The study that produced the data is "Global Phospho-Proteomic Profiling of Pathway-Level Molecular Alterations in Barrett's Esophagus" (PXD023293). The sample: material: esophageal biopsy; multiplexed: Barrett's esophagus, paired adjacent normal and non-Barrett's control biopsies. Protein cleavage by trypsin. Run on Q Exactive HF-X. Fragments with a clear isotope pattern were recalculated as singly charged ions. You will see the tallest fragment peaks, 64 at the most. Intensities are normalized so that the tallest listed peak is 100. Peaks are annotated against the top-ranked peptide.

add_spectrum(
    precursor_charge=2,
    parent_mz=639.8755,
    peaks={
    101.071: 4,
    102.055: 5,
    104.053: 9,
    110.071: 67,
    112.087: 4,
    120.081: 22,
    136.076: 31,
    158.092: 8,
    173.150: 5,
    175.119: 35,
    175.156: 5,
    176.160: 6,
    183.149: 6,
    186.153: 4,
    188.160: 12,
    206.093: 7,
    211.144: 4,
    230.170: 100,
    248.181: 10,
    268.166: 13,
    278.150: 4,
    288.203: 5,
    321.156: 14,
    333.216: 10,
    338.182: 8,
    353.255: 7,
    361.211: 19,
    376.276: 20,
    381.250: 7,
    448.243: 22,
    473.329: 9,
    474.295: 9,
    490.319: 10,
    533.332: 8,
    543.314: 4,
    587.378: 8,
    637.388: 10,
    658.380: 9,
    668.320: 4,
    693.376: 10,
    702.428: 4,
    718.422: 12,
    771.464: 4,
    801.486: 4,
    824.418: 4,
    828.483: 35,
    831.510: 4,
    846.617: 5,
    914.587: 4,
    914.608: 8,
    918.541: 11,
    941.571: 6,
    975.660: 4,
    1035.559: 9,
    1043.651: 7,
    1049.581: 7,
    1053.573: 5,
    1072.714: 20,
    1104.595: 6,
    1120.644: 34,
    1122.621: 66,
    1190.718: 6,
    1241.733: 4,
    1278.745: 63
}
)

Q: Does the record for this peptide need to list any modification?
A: The answer is yes: a TMT 6/10/11-plex tag on the N-terminus.

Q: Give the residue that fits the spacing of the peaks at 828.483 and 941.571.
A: The gap amounts to 113.088; the matching residue is leucine or isoleucine (L/I) at residue mass 113.084.

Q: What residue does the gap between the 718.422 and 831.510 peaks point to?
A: Gap 113.088: leucine or isoleucine (L/I), residue mass 113.084.

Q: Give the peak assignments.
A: 175.12 y1, 338.18 y2, 718.42 y6, 831.51 y7, 918.54 y8, 361.21 b1, 448.24 b2, 658.38 b4, 771.46 b5, 828.48 b6, 941.57 b7, 158.09 y1-NH3, 321.16 y2-NH3, 543.31 b3-H2O, 333.22 a1, 533.33 a3, 1278.75 precursor, 268.17 int. PIG, 381.25 int. LPIG, 104.05 imm(M), 112.09 imm(R-NH3), 136.08 imm(Y), 230.17 whole tag

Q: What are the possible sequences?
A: [+229.1629]-MSLPIGIYR - very strong